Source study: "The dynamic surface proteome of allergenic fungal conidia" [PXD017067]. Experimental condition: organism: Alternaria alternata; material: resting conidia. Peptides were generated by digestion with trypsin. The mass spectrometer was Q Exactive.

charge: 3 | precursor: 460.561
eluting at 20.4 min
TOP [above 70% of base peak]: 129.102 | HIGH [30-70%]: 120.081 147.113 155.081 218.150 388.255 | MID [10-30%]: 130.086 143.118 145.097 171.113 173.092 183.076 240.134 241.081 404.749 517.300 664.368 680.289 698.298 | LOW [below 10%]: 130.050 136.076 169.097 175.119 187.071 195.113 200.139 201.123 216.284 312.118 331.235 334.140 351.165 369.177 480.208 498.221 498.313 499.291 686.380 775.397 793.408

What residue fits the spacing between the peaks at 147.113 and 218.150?
A residue mass of 71.037, that of alanine (A), matches the observed gap of 71.037.

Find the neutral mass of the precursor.
Mass (neutral) 1378.661 Da, computed as (m/z − 1.00728) × 3.

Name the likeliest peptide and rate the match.
- EAEEKEFEGLAK (prob. 99%)

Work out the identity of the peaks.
{"y1": 147.113, "y2": 218.150, "y3": 331.235, "y4": 388.255, "y5": 517.300, "y6": 664.368, "y7": 793.408, "y1-H2O": 129.102, "y1-NH3": 130.086, "y2-H2O": 200.139, "y2-NH3": 201.123, "y5-H2O": 499.291, "y7-H2O": 775.397, "b2-H2O": 183.076, "b3-H2O": 312.118, "b6-H2O": 698.298, "a2": 173.092, "int GL-CO": 143.118, "int GL": 171.113, "int EG": 187.071, "int FEG": 334.140, "immonium F": 120.081}